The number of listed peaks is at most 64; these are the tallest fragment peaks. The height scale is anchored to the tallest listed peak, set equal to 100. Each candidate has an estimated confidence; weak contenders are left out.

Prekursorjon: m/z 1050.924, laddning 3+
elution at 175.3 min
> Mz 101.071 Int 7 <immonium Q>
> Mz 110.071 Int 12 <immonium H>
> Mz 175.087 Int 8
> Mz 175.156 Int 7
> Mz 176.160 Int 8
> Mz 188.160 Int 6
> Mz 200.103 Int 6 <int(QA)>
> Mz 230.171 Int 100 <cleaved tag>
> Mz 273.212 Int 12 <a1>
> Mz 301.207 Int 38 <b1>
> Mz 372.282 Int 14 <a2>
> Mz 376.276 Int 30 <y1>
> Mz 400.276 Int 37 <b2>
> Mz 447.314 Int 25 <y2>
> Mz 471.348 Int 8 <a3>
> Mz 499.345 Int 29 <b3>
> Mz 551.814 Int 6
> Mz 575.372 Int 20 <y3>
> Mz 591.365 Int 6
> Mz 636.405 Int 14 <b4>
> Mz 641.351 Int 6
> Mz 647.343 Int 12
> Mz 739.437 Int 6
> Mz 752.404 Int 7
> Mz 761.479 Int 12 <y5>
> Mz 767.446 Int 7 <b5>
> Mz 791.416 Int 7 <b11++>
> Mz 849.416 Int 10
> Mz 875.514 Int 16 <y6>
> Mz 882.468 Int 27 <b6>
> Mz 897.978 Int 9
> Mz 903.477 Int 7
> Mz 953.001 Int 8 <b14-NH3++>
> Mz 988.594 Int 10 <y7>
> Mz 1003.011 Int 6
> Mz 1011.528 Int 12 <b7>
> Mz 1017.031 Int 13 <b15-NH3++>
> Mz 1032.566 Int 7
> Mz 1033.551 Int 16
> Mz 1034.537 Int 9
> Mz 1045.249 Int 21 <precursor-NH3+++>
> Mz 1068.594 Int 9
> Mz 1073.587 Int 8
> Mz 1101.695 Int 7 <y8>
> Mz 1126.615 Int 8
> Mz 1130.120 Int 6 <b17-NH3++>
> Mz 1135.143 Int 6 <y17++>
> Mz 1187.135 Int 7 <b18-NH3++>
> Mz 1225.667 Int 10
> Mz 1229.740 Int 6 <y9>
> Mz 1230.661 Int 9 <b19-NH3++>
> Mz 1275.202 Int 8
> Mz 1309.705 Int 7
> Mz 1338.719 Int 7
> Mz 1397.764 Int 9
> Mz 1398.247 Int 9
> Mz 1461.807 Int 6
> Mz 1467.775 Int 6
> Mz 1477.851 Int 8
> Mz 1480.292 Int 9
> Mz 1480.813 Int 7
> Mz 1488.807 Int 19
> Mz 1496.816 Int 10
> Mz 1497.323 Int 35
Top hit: [TMT6plex]-AVVHMDERREEQIVQLLNSVQAK[TMT6plex]
Posterior probability: 99%
Other candidates: none
Mods: a TMT 6/10/11-plex tag on the N-terminus and a TMT 6/10/11-plex tag on K23; Formula: C130[13C]8H234N38[15N]2O41S; Monoisotopic mass: 3149.7385 Da; Explained intensity: 63%; Protein: ATP-dependent DNA/RNA helicase DHX36 (Dhx36, Q8VHK9); Residues: 76-98; Protein's organism: Mus musculus; Residues the ladder does not order: R8-E11, Q12-V14, S19-V20

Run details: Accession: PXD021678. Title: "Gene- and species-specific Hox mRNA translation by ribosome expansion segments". The sample was obtained from Mus musculus. Experimental condition: strain: C3H/10T1/2; material: cell lysate; extract: 4xS1m aptamer RNA pulldown, RNase A eluate. The protease here was trypsin. Mass spectrometer: LTQ Orbitrap Elite. Fragmentation method: HCD.